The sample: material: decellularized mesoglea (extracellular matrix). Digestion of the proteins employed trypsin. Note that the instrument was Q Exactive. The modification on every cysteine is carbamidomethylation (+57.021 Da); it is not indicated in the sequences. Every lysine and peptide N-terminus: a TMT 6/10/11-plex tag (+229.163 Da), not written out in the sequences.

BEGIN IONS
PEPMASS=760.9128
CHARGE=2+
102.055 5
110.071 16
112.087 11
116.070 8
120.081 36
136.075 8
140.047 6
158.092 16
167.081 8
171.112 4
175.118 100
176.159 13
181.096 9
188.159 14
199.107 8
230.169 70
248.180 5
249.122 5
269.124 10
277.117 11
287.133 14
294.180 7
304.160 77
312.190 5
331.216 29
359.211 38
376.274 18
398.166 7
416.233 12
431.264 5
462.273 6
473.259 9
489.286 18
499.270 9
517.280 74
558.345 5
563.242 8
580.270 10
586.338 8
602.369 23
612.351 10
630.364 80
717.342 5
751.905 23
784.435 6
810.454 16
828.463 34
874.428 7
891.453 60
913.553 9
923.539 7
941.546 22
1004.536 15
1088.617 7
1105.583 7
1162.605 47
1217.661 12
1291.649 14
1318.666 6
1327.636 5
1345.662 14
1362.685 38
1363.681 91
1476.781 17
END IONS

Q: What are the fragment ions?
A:
175.118	y1+ +R
304.160	y2+ +E
580.270	y4+ +FE
891.453	y7+ +PTI
1004.536	y8+ +I
1105.583	y9+ +T
1162.605	y10+ +G
359.211	b1+ +E
416.233	b2+ +G
517.280	b3+ +T
630.364	b4+ +I
828.463	b6+ +PT
941.546	b7+ +I
1088.617	b8+ +F
1217.661	b9+ +E
158.092	y1-NH3+
287.133	y2-NH3+
563.242	y4-NH3+
874.428	y7-NH3+
499.270	b3-H2O+
612.351	b4-H2O+
810.454	b6-H2O+
923.539	b7-H2O+
331.216	a1+
489.286	a3+
602.369	a4+
913.553	a7+
751.905	precursor-H2O++
171.112	int PT-CO
181.096	int PT-H2O
199.107	int PT
249.122	int FE-CO
277.117	int FE
294.180	int TIP-H2O
312.190	int TIP
717.342	int PTIFEE
102.055	imm(E)
112.087	imm(R-NH3)
120.081	imm(F)
230.169	intact tag

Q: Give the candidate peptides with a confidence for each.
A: EGTIPTIFEER (confidence 0.99)

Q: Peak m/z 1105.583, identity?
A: It is y9+ at m/z 1105.583: the last 9 residues (TIPTIFEER), charge 1+.

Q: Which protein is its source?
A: alpha-L-fucosidase (NEMVEDRAFT_v1g84915, A7RKH4), residues 313 to 323 (shared; other genes: 1).